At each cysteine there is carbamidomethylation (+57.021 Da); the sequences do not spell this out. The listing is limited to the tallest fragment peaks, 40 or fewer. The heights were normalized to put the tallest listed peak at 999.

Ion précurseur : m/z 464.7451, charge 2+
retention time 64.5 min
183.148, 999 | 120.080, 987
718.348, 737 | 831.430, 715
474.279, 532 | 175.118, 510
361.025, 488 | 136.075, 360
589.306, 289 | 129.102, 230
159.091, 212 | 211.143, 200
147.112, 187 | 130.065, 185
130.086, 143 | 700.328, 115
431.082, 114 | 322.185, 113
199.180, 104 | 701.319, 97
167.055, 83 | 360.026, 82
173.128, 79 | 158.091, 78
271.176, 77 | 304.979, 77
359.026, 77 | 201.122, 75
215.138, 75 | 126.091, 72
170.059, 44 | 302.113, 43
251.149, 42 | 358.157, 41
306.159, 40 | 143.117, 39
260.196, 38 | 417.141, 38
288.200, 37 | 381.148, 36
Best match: PLEDWLR
Probability: 99%
Elemental formula: C43H65N11O12
Explained intensity: 54%
Bond coverage: 6 of 6
Protein match: Valine--tRNA ligase (Vars1, Q9Z1Q9)
Location: 141-147
Organism: Mus musculus
Residues the ladder does not order: none
Fragment assignments: y1-NH3 (158.091) | Imm-W (159.091) | y1 (175.118) | a2 (183.148) | b2 (211.143) | y2-NH3 (271.176) | y2 (288.200) | int. DW (302.113) | int. LED (358.157) | y3 (474.279) | y4 (589.306) | y5-NH3 (701.319) | y5 (718.348) | y6 (831.430)

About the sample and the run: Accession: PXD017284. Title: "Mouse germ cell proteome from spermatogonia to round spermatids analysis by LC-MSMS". The sample derives from Mus musculus. The sample: material: male germ cells; fraction: fraction 2. The protease used was trypsin. For these measurements the instrument was Q Exactive HF and fragmentation was done by HCD.